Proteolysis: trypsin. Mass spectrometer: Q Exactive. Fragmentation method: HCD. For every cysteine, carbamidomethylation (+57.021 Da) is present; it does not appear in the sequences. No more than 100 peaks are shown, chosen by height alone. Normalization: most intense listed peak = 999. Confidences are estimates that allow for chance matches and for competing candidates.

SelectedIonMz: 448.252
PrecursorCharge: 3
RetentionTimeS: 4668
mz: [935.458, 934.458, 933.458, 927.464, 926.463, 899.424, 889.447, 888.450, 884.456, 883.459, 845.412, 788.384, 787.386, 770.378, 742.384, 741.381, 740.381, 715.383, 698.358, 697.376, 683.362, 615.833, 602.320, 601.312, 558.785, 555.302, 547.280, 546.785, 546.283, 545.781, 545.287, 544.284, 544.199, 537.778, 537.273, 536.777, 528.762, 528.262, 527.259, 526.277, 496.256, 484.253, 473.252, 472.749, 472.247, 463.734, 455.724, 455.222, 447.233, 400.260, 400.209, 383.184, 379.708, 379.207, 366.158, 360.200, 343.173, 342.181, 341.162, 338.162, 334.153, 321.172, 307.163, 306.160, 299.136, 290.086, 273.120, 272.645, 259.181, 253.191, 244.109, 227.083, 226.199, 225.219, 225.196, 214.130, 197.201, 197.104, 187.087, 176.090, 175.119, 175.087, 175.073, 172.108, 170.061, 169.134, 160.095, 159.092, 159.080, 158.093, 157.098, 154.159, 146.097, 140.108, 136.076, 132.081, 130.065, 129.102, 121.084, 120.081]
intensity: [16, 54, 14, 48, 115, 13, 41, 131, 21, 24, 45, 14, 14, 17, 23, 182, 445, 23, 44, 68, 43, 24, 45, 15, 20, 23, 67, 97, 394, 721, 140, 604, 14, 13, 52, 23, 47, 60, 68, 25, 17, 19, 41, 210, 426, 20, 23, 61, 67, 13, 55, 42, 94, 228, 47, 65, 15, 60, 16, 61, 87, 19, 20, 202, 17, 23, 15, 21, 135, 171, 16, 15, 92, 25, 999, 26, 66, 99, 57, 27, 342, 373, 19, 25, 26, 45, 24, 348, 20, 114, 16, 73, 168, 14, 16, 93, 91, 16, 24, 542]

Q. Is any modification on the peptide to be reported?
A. Yes, report an acetaldehyde adduct on the N-terminus.

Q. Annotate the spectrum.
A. 175.119: y1 +R | 360.200: y4 +GGA | 544.284: y6 +PS | 272.645: y6(2+) | 379.207: y8(2+) +GR | 472.247: y9(2+) +W | 545.781: y10(2+) +F | 602.320: y11(2+) +L | 140.108: b1 +[Delta:H(2)C(2)]-L | 253.191: b2 +L | 400.260: b3 +F | 158.093: y1-17 | 343.173: y4-17 | 526.277: y6-18 | 527.259: y6-17 | 683.362: y7-17 | 342.181: y7-17(2+) | 740.381: y8-17 | 926.463: y9-17 | 463.734: y9-17(2+) | 536.777: y10-18(2+) | 537.273: y10-17(2+) | 225.196: a2 | 214.130: internal GR | 244.109: internal WG | 273.120: internal SGGA | 299.136: internal PSGG | 306.160: internal FW-28 | 334.153: internal FW | 400.209: internal WGR | 547.280: internal FWGR | 120.081: immonium F | 159.092: immonium W | 121.084: immonium F isotope | 160.095: immonium W isotope | 226.199: a2 isotope | 307.163: internal FW-28 isotope | 379.708: y8(2+) isotope | 472.749: y9(2+) isotope | 473.252: y9(2+) 2nd isotope | 537.778: y10-17(2+) isotope | 545.287: y6 isotope | 546.283: y10(2+) isotope | 546.785: y10(2+) 2nd isotope | 741.381: y8-17 isotope | 742.384: y8-17 2nd isotope | 927.464: y9-17 isotope

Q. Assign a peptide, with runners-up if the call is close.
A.
#1 [Delta:H(2)C(2)]-LLFWGRPSGGAR 85%

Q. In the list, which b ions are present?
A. b1, b2 and b3.

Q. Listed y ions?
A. y1, y4, y6, y8, y9, y10 and y11.

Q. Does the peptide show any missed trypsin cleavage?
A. None were missed.

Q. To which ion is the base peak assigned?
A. m/z 225.196: a2, the first 2 residues (LL), charge 1+, minus CO.